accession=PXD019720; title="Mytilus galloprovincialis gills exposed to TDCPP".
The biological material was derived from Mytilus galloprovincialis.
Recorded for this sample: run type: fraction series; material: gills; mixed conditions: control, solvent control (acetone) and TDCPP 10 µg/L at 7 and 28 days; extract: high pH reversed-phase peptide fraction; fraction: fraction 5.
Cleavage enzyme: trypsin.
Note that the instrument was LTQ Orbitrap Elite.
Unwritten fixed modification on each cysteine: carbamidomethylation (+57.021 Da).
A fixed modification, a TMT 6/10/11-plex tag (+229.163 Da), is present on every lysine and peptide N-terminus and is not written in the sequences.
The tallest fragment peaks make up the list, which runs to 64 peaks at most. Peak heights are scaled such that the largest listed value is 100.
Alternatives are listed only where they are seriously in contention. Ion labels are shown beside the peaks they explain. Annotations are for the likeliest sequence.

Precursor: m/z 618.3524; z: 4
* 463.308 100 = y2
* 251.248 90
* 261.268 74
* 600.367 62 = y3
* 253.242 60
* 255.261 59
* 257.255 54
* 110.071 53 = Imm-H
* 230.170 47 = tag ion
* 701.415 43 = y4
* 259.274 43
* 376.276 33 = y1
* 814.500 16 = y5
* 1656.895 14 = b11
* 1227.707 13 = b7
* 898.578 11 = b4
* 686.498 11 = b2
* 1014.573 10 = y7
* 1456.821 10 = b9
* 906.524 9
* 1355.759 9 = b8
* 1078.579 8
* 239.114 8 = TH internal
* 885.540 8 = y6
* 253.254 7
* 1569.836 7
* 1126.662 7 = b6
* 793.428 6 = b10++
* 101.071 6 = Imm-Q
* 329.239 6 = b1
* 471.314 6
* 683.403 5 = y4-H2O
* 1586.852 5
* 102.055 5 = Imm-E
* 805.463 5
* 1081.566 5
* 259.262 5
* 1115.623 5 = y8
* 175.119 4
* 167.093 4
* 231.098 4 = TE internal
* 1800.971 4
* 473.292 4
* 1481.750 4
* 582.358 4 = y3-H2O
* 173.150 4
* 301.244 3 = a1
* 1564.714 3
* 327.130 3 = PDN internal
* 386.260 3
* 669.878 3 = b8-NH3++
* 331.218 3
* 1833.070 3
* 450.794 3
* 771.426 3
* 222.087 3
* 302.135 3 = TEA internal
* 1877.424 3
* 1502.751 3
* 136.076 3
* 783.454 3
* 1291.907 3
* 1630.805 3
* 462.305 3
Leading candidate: VKPDNNTQTEALTHSK - 0.99
Mods: only the fixed ones; Elemental formula: C98[13C]12H183N26[15N]3O34; Calculated monoisotopic mass: 2469.3796 Da; Bond coverage: 13 of 15; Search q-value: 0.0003; Residues whose order the peaks leave open: P3-D4